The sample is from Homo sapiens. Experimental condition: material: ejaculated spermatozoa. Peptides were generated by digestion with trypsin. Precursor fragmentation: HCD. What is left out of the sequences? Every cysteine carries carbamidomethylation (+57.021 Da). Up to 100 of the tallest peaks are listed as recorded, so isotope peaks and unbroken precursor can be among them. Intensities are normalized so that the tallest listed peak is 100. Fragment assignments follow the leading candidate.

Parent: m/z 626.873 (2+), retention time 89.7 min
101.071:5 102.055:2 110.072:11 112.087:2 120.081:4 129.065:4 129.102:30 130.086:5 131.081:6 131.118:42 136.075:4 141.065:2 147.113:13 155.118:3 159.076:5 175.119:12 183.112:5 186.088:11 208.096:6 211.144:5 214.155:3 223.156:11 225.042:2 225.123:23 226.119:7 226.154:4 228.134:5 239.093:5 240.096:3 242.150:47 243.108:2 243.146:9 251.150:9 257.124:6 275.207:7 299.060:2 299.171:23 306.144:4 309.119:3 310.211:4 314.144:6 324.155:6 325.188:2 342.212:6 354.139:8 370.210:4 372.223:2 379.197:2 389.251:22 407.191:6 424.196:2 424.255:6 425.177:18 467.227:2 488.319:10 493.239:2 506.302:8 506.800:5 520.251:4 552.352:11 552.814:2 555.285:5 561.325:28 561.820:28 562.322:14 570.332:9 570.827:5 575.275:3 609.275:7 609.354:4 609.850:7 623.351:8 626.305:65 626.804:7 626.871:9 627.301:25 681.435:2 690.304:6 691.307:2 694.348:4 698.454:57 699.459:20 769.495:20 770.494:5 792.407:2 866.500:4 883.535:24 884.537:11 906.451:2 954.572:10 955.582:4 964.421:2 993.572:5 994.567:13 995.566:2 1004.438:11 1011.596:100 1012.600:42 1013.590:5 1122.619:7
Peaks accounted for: imm. Q = 101.071; internal GA = 129.065; y1-H2O = 129.102; y1-NH3 = 130.086; y1 = 147.113; internal QG = 186.088; internal PL = 211.144; a2 = 214.155; b2-NH3 = 225.123; b2 = 242.150; internal GAN = 243.108; internal NK = 243.146; internal QGA = 257.124; y2 = 275.207; b3 = 299.171; internal PLV = 310.211; internal GANA = 314.144; a4 = 342.212; b4 = 370.210; y3-NH3 = 372.223; y3 = 389.251; internal PLVN = 424.255; b5-NH3 = 467.227; y4 = 488.319; y10^2+ = 506.302; y10^2+ isotope = 506.800; internal PLVNK = 552.352; b6 = 555.285; y11-NH3^2+ = 561.820; y11-NH3^2+ isotope = 562.322; y11^2+ = 570.332; parent^2+ = 626.871; y6-NH3 = 681.435; y6 = 698.454; y6 isotope = 699.459; y7 = 769.495; y7 isotope = 770.494; y8-NH3 = 866.500; y8 = 883.535; y8 isotope = 884.537; y9 = 954.572; y9 isotope = 955.582; y10-NH3 = 994.567; y10-NH3 isotope = 995.566; y10 = 1011.596; y10 isotope = 1012.600; y11-NH3 = 1122.619
Call: IQGANAPLVNKK (prob. 99%)
Mods: none; Share of listed intensity explained: 62%; Protein's organism: Homo sapiens; Stretches of unproven order: P7-L8